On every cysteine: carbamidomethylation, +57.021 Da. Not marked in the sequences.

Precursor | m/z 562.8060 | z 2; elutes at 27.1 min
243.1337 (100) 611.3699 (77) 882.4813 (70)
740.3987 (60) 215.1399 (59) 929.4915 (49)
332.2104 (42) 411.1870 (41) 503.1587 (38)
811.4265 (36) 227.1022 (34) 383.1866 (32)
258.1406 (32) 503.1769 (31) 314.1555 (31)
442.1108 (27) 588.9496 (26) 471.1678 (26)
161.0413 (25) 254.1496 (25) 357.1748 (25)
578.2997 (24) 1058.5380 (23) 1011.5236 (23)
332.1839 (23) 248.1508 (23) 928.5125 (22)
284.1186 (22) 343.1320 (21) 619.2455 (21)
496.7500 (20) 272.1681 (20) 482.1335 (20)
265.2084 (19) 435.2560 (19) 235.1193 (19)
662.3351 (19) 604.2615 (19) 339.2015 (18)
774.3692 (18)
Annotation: y(5) at 611.3699, y(6) at 740.3987, y(7) at 811.4265, y(8) at 882.4813, y(9) at 1011.5236, b(2) at 243.1337, a(2) at 215.1399
Plausible peptides:
#1 LEAAESVIHR | confident, 98%
Modified residues: none
Molecular formula: C48H81N15O16
Matched intensity: 33%
Measured neutral mass: 1123.597 Da
Order taken from the database: S6-R10

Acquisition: The sample derives from Arabidopsis thaliana. The sample: extract: IgG bead affinity purification, in-gel tryptic digest. Proteolytic enzyme: trypsin. What were the spectra measured on? maXis.